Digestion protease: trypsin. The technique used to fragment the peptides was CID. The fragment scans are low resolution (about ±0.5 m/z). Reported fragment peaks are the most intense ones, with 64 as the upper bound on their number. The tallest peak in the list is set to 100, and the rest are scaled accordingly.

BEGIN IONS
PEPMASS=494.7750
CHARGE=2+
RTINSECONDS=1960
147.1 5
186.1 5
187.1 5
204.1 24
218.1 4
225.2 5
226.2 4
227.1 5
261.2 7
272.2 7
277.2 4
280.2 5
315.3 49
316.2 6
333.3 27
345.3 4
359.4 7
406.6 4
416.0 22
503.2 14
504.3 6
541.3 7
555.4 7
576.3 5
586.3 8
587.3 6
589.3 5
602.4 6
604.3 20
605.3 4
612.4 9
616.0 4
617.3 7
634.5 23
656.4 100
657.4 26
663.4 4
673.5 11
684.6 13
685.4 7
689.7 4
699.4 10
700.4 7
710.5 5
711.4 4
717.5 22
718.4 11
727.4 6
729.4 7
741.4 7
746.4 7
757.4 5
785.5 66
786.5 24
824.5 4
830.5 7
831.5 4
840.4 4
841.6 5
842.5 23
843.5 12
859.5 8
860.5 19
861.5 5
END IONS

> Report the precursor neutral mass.
That works out to 987.535 Da: (m/z − 1.00728) × 2.

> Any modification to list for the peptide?
Modifications to report: none.

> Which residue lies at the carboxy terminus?
The residue is lysine (K).

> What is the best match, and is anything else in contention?
* TGLIRDEGK - very strong, 99%

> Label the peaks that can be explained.
147.1: y1, 187.1: y2-NH3, 204.1: y2, 272.2: b3, 315.3: y3-H2O, 333.3: y3, 416.0: y7 2+, 541.3: b5, 586.3: y5-H2O, 604.3: y5, 605.3: y5 isotope, 656.4: b6, 657.4: b6 isotope, 699.4: y6-H2O, 717.5: y6, 718.4: y6 isotope, 757.4: a7, 785.5: b7, 786.5: b7 isotope, 824.5: b8-H2O, 830.5: y7, 831.5: y7 isotope, 842.5: b8, 843.5: b8 isotope

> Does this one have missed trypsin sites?
n = 1; after R5.